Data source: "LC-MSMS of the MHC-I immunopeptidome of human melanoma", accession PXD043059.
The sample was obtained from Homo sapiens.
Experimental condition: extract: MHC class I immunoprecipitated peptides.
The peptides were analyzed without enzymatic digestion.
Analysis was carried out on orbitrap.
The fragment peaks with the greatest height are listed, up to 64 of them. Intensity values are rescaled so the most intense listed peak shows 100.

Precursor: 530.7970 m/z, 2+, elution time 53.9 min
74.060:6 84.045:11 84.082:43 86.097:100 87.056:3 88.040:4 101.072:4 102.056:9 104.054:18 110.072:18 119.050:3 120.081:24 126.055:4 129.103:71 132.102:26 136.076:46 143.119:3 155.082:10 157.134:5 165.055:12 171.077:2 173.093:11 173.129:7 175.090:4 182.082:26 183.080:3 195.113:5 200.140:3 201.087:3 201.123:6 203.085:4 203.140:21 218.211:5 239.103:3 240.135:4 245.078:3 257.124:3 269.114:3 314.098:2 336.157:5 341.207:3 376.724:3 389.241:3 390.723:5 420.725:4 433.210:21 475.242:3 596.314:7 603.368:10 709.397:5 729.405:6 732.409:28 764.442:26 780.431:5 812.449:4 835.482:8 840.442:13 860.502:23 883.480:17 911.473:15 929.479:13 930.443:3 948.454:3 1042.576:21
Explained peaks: {"132.10": "y1+ +L", "203.14": "y2+ +A", "603.37": "y5+ +RLM", "732.41": "y6+ +E", "860.50": "y7+ +K", "201.09": "b2+ +EA", "929.48": "b8+", "183.08": "b2-H2O+", "596.31": "b5-H2O+", "709.40": "b6-H2O+", "840.44": "b7-H2O+", "420.73": "b7-H2O++", "911.47": "b8-H2O+", "102.06": "a1+", "173.09": "a2+", "84.05": "immonium E-H2O", "84.08": "immonium K-NH3", "86.10": "immonium L/I", "104.05": "immonium M"}
Interpretation: EAKERLMAL
Confidence in the match: 0.99
Not ruled out: none close
Calculated mass: 1059.5747 Da
Precursor error: +4.5 ppm
Intensity explained: 46%
Source protein: Optineurin (OPTN, Q96CV9)
Position in protein: 92-100
Stretches of unproven order: E1-A2, R5-M7